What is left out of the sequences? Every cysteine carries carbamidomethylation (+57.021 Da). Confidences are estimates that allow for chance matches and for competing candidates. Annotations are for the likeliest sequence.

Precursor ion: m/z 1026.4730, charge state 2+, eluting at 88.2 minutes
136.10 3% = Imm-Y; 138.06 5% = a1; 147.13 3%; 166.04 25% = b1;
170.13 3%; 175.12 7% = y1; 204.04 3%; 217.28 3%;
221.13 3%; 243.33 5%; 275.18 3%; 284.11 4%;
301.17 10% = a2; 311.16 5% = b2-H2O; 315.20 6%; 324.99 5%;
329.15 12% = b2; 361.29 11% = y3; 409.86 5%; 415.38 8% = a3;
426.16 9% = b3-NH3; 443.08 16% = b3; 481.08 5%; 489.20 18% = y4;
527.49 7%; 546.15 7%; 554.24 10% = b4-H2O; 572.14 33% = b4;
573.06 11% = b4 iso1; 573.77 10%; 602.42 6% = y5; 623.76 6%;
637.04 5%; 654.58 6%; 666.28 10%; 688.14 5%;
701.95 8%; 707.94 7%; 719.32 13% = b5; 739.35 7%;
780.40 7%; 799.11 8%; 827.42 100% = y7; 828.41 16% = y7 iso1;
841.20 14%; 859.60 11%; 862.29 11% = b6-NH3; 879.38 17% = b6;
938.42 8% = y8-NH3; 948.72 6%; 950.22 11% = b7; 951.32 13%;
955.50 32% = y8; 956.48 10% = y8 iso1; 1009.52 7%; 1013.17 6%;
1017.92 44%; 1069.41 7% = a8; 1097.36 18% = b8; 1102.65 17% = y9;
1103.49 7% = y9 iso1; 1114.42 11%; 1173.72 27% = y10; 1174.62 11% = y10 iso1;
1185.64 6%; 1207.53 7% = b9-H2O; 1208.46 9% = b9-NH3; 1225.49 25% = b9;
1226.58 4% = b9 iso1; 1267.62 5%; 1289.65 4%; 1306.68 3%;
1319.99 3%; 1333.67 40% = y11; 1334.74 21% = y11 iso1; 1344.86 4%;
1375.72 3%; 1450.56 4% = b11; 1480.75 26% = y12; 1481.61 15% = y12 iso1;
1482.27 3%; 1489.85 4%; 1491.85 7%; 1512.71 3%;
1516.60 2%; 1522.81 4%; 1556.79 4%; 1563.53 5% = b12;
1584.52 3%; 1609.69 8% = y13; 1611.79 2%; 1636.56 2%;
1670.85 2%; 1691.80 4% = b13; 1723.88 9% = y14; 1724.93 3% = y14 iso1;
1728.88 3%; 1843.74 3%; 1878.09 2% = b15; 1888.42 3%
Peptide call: (fo)-HYNEFCAFQPQIQSVR
Certainty: 90%
Other candidates: n/a
Modifications: formylation on the N-terminus
Chemical formula: C91H130N26O27S
Calculated monoisotopic mass: 2050.9319 Da
Error: -0.2 ppm
Intensity explained: 67%
Cleavages seen: 13 of 15
Source protein: Beta-crystallin B1 (crybb1, Q6DGZ8)
Location: 197-212
Organism: Danio rerio

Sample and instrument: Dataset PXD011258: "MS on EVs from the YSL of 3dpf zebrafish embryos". In terms of species, the sample is from Danio rerio. Sample conditions: material: extracellular vesicles. Proteins were cut into peptides with trypsin. Spectra were acquired by HCD fragmentation; the instrument was LTQ Orbitrap. The fragment scans are low resolution (about ±0.5 m/z).